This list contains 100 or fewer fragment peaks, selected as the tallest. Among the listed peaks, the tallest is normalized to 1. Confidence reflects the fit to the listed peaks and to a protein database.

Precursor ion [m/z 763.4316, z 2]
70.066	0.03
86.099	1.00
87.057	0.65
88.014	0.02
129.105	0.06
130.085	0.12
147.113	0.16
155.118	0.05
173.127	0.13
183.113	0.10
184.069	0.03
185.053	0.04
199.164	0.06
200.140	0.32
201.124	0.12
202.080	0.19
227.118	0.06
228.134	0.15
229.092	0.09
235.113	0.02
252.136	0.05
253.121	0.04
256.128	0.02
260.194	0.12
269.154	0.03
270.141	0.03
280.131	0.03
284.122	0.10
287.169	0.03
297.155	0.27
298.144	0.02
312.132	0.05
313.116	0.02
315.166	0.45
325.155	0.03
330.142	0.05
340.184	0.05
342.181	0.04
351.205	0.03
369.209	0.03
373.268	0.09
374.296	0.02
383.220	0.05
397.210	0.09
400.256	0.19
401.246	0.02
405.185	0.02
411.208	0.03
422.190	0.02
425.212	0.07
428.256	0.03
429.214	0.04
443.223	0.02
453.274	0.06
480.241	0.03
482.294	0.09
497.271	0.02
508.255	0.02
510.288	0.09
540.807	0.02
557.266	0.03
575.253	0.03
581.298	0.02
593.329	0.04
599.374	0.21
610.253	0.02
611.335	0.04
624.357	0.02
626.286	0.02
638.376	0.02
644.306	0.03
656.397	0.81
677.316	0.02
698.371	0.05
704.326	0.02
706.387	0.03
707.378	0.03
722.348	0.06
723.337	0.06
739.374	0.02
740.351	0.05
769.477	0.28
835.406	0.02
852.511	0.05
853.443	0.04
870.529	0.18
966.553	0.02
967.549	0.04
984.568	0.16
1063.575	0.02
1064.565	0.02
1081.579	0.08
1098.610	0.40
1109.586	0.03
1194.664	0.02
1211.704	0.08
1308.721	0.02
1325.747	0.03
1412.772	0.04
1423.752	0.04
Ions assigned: y1 at 147.113, y2 at 260.194, y5 at 599.374, y6 at 656.397, y7 at 769.477, y8 at 870.529, y9 at 984.568, y10 at 1098.610, y11 at 1211.704, y12 at 1325.747, y13 at 1412.772, b2 at 201.124, b3 at 315.166, b4 at 428.256, y1-H2O at 129.105, y1-NH3 at 130.085, y6-H2O at 638.376, y8-H2O at 852.511, y9-H2O at 966.553, y9-NH3 at 967.549, y10-NH3 at 1081.579, y10-H2O 2+ at 540.807, y11-NH3 at 1194.664, y12-NH3 at 1308.721, y13-NH3 2+ at 698.371, b2-H2O at 183.113, b3-H2O at 297.155, b3-NH3 at 298.144, b7-H2O at 739.374, b7-NH3 at 740.351, b8-NH3 at 853.443, a2 at 173.127, a3 at 287.169, a4 at 400.256, int(SN-H2O) at 184.069, int(NI-CO) at 200.140, int(SN) at 202.080, int(NI) at 228.134, int(NN) at 229.092, int(GPE) at 284.122, int(NNT-H2O) at 312.132, int(NNT) at 330.142, int(PEL) at 340.184, int(NIN) at 342.181, int(TIGP) at 369.209, int(IGPE) at 397.210, int(SNIN) at 429.214, int(INNT) at 443.223, int(PELI) at 453.274, immonium P at 70.066, immonium L/I at 86.099, immonium N at 87.057
Best match: ISNINNTIGPELIK
Est. probability: 99%
Runners-up: -
PTMs: none; Matched intensity: 81%; Cleavages seen: 11 of 13; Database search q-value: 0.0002; From protein: Enolase (LOC552678, A0A7M7SRI2); Position in protein: 67-80; Termini: one end was not made by the enzyme; Order not shown by the fragments: P10-L12

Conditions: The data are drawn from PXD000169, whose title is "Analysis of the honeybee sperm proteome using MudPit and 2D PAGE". Species sampled: Apis mellifera. Sample details: material: sperm; time: adult male, 2-3 weeks after emergence; method: MudPIT, strong cation exchange then C18, Agilent QTOF. Peptides were produced with trypsin as the protease.